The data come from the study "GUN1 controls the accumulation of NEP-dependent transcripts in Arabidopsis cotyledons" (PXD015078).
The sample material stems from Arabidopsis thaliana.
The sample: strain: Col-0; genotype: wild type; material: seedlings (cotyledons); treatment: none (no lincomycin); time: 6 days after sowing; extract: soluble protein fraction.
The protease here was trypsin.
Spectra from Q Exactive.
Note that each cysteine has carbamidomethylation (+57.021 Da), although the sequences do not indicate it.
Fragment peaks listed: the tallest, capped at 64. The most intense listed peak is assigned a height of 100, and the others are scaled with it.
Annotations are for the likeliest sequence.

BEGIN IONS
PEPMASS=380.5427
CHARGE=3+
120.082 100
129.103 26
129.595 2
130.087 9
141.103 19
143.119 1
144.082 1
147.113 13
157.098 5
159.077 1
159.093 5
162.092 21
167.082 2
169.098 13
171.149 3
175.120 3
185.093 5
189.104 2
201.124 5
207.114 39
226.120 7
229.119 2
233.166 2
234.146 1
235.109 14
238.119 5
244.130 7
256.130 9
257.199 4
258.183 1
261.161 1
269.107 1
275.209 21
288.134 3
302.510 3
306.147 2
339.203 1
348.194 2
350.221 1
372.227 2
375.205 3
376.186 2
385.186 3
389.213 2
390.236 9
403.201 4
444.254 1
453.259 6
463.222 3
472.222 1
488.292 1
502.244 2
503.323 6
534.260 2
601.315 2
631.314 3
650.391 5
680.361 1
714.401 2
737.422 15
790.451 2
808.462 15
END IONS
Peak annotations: y1 at 147.113 | y2 at 275.209 | y3 at 390.236 | y4 at 503.323 | y5 at 650.391 | y6 at 737.422 | y7 at 808.462 | y8++ at 453.259 | y8+++ at 302.510 | b2 at 235.109 | b4 at 403.201 | y1-H2O at 129.103 | y1-NH3 at 130.087 | y2-H2O at 257.199 | y2-NH3 at 258.183 | y2-NH3++ at 129.595 | y3-H2O at 372.227 | y7-H2O at 790.451 | y8-H2O++ at 444.254 | b4-H2O at 385.186 | b5-H2O at 472.222 | a2 at 207.114 | a4 at 375.205 | int PA-CO at 141.103 | int SP-CO at 157.098 | int AS at 159.077 | int SP-H2O at 167.082 | int PA at 169.098 | int SP at 185.093 | int LD-CO at 201.124 | int LD at 229.119 | int FL-CO at 233.166 | int SPA-H2O at 238.119 | int DK at 244.130 | int SPA at 256.130 | int FL at 261.161 | int ASF-H2O at 288.134 | int ASF at 306.147 | int SFL at 348.194 | int FLD at 376.186 | int SFLD at 463.222 | int PASFLD at 631.314 | immonium F at 120.082
Candidate: FSPASFLDKK (confidence 99%)
Modified residues: none
Theoretical neutral mass: 1138.6023 Da
Explained intensity: 87%
Observed mass: 1138.606 Da
Order not fixed by the main ion series: F1-S2